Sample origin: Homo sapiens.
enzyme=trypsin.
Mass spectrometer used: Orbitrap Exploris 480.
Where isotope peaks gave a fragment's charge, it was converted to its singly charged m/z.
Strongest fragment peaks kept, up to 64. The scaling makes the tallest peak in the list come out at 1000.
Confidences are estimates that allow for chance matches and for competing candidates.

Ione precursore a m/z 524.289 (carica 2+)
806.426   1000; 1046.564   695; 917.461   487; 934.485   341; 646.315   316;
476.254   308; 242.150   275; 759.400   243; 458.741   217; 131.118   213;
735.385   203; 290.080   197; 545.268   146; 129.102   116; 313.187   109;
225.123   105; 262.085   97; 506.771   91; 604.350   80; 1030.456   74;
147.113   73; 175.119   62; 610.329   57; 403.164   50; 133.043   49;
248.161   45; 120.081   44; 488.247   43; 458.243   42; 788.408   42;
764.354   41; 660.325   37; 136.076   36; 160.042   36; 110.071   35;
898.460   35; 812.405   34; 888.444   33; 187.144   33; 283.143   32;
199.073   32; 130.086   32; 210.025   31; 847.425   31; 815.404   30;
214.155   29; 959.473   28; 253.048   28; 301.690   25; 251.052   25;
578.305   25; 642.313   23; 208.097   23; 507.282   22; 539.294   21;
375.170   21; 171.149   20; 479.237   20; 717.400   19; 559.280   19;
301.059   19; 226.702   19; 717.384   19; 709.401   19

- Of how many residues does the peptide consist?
  It has 9 residues.

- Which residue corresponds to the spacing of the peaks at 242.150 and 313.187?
  The match is alanine (A): gap 71.037, residue mass 71.037.

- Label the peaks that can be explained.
  147.113	y1
248.161	y2
476.254	y4
604.350	y5
735.385	y6
806.426	y7
934.485	y8
242.150	b2
313.187	b3
129.102	y1-18
130.086	y1-17
458.243	y4-18
717.384	y6-18
788.408	y7-18
917.461	y8-17
458.741	y8-18(2+)
225.123	b2-17
214.155	a2

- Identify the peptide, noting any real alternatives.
  IQAMKPMTK - 99%

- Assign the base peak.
  m/z 806.426 is due to y7, that is, the last 7 residues (AMKPMTK), charge 1+.

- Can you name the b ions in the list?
  b2 and b3.

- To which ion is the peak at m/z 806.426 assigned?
  The peak at m/z 806.426 is the ion y7, which here means the last 7 residues (AMKPMTK), charge 1+.